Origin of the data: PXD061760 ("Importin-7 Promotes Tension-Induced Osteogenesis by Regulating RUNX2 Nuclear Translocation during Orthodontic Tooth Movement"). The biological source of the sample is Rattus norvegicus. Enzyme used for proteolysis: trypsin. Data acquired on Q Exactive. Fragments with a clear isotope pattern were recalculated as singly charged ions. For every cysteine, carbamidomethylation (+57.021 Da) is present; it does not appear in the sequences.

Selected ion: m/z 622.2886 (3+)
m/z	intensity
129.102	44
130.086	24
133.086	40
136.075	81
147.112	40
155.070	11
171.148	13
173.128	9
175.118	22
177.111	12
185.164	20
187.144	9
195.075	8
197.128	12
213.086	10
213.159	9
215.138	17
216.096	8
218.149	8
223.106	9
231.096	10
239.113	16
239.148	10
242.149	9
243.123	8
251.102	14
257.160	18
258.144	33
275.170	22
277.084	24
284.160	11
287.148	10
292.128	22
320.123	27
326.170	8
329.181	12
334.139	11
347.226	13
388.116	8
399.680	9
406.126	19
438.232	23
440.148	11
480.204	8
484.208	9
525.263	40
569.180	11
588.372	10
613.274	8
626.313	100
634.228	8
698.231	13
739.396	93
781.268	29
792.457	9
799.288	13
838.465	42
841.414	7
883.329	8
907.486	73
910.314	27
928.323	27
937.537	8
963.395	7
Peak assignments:
mz,ion
147.11,y1 +K
275.17,y2 +Q
438.23,y3 +Y
525.26,y4 +S
626.31,y5 +T
739.40,y6 +I
838.47,y7 +V
937.54,y8 +V
440.15,b3 +YEM[+15.9949]
569.18,b4 +E
698.23,b5 +E
799.29,b6 +T
928.32,b7 +E
129.10,y1-H2O
130.09,y1-NH3
257.16,y2-H2O
258.14,y2-NH3
781.27,b6-H2O
910.31,b7-H2O
963.40,b8-CH4SO
185.16,int. VI-CO
187.14,int. IT-CO
197.13,int. IT-H2O
213.09,int. ET-H2O
213.16,int. VI
215.14,int. IT
223.11,int. SY-CO
231.10,int. ET
251.10,int. SY
277.08,int. EM[+15.9949]
292.13,int. YQ
388.12,int. EM[+15.9949]E-H2O
406.13,int. EM[+15.9949]E
480.20,int. TSYQ
136.08,imm(Y)
Peptide call: YEM[+15.9949]EETEVVITSYQK (secure)
Mass error: -0.5 ppm; Intensity explained: 69%; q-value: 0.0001; Organism: Rattus norvegicus